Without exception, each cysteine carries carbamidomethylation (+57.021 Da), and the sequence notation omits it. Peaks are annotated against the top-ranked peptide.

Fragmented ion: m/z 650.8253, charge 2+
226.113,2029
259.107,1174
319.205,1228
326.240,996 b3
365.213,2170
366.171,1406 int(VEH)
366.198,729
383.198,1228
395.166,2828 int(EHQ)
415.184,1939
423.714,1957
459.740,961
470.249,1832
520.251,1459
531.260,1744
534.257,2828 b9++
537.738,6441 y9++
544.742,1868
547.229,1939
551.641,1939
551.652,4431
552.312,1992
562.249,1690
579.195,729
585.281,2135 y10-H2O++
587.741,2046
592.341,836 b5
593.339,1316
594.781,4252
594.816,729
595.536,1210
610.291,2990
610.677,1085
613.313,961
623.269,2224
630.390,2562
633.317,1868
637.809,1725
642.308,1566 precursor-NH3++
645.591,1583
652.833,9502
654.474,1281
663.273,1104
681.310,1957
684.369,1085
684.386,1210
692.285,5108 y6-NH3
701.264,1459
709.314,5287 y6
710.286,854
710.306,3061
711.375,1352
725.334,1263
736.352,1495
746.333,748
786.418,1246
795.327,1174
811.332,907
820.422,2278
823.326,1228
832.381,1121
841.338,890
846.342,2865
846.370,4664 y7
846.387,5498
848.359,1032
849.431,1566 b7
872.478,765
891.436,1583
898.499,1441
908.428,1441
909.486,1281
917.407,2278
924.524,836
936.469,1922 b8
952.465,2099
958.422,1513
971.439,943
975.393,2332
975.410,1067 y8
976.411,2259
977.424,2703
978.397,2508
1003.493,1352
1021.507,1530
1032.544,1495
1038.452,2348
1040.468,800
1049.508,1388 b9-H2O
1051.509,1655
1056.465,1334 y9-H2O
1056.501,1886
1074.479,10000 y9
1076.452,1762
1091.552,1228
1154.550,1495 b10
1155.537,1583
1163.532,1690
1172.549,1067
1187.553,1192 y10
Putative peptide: LIVEHQESMSK, probability 0.99
Modifications: none; Monoisotopic mass: 1299.6493 Da; Error: -10.2 ppm; Intensity explained: 27%; Bond coverage: 9 of 10; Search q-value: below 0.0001; Stretches of unproven order: Q6-E7

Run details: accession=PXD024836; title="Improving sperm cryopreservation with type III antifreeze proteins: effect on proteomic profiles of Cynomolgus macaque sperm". Recorded for this sample: organism: Macaca fascicularis; material: sperm. Digestion of the proteins employed trypsin. The instrument used was timsTOF Pro.